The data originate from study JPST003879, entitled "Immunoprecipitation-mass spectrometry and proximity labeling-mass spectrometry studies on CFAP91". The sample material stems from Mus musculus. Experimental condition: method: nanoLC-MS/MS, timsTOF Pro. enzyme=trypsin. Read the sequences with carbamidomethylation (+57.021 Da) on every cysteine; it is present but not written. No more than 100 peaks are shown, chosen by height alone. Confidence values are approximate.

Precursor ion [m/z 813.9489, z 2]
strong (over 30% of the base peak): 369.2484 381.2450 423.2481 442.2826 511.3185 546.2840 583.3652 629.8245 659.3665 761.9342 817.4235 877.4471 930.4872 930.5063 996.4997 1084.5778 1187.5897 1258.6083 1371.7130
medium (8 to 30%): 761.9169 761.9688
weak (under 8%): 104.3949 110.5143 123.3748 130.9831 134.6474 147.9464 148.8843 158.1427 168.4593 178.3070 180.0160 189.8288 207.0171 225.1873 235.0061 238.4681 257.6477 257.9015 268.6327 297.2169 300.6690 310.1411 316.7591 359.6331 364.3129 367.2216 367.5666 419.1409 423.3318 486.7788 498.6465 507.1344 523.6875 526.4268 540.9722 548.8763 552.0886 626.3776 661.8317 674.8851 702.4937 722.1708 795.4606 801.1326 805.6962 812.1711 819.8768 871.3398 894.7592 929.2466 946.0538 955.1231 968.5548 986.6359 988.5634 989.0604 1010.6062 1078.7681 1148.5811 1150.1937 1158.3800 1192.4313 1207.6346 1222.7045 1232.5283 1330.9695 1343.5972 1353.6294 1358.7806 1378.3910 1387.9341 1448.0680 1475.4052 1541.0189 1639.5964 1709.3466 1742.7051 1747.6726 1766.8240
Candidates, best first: not identified